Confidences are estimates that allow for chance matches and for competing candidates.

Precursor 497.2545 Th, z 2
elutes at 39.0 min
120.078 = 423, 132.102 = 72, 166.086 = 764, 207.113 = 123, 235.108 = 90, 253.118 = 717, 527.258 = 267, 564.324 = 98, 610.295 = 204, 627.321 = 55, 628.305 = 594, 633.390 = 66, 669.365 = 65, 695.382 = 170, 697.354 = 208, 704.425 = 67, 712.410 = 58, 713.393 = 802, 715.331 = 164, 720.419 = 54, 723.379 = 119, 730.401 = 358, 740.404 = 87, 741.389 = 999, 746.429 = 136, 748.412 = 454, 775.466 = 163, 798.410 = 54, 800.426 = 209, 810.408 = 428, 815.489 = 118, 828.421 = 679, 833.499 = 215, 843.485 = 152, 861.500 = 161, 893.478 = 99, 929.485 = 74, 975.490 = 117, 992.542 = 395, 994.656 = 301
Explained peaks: 166.086 [y1 +F]; 253.118 [y2 +S]; 527.258 [b5]; 628.305 [b6 +T]; 741.389 [b7 +L]; 828.421 [b8 +S]; 235.108 [y2-H2O]; 610.295 [b6-H2O]; 723.379 [b7-H2O]; 810.408 [b8-H2O]; 713.393 [a7]; 800.426 [a8]; 120.078 [imm F]
Plausible peptides:
#1 GPRTDTLSF | 99%
Error: +1.7 ppm; Bond coverage: 4 of 8; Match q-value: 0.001; Protein: Ras association domain-containing protein 3 (RASSF3, Q86WH2); Species: Homo sapiens; Residues whose order the peaks leave open: G1-D5

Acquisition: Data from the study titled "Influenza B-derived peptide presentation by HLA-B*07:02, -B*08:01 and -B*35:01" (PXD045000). The sample material stems from Homo sapiens. No protease was added before measurement. For these measurements the instrument was Q Exactive.